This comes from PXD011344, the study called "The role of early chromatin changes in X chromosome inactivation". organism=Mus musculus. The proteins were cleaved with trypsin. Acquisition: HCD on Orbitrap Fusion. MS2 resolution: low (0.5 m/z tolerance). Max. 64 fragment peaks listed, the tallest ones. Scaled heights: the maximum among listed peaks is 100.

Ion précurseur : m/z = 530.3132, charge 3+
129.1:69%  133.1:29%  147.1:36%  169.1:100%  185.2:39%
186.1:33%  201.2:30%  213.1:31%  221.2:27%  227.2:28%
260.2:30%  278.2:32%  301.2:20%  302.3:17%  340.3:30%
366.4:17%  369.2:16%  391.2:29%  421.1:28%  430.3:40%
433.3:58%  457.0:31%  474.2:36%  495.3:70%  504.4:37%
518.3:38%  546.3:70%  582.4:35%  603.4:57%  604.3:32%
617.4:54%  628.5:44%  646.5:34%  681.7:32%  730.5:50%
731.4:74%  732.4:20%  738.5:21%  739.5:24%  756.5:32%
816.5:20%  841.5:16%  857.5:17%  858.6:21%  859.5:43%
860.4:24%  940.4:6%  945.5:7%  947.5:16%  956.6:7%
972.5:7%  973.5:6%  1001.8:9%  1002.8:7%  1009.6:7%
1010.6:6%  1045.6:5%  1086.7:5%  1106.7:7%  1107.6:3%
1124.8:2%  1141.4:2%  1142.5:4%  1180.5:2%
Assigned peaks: 147.1 -> y1 +K | 278.2 -> y2 +M | 391.2 -> y3 +I | 504.4 -> y4 +L | 617.4 -> y5 +I | 730.5 -> y6 +L | 858.6 -> y7 +Q | 433.3 -> b3 +REF | 546.3 -> b4 +I | 603.4 -> b5 +G | 731.4 -> b6 +Q | 859.5 -> b7 +Q | 972.5 -> b8 +L | 260.2 -> y2-H2O | 841.5 -> b7-H2O | 129.1 -> a1 or y1-H2O | 732.4 -> b6 isotope | 860.4 -> b7 isotope
Peptide matches:
* REFIGQQLILIMK, 99%
Formula: C73H125N19O18S
Intensity explained: 41%
Cleavages seen: 10 of 12
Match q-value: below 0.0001
From protein: Non-SMC condensin I complex, subunit G (Ncapg, E9PWG6)
Organism: Mus musculus
Precursor neutral mass: 1587.918 Da